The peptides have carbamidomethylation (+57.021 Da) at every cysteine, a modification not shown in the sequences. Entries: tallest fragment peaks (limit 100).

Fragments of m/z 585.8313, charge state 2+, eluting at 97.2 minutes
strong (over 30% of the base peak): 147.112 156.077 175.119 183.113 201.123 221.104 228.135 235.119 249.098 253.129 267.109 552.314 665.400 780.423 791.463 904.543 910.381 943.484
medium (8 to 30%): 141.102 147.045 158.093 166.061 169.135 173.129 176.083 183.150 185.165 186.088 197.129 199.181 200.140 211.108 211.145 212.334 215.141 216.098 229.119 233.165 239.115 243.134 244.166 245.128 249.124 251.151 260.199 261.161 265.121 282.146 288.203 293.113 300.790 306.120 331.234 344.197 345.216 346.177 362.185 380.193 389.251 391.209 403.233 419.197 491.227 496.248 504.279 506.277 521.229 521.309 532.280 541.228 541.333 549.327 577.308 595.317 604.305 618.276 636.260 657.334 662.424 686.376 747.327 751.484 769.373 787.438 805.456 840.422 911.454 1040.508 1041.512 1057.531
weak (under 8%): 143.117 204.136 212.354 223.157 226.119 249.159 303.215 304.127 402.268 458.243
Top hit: EHLEIFAAIK
ID confidence: confident, 99%
Molecular formula: C55H87N13O15 | Intensity explained: 26% | Bond coverage: 8 of 9 | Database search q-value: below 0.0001 | Neutral mass: 1169.648 Da
Explained peaks:
147.112: y1
239.115: a2
249.098: b2-H2O
260.199: y2
267.109: b2
331.234: y3
362.185: b3-H2O
380.193: b3
402.268: y4
403.233: internal IFAA
491.227: b4-H2O
521.309: y9(2+)
577.308: parent-NH3(2+)
604.305: b5-H2O
662.424: y6
769.373: b6
791.463: y7
840.422: b7
904.543: y8
911.454: b8

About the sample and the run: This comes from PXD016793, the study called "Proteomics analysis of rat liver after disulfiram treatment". The analysed material came from Rattus norvegicus. Sample details: strain: Sprague-Dawley; material: liver; treatment: disulfiram; dose: 100 mg/kg body weight; medium: standard diet; time: 12 weeks. Digestion of the proteins employed trypsin. Data were collected with HCD fragmentation on Q Exactive.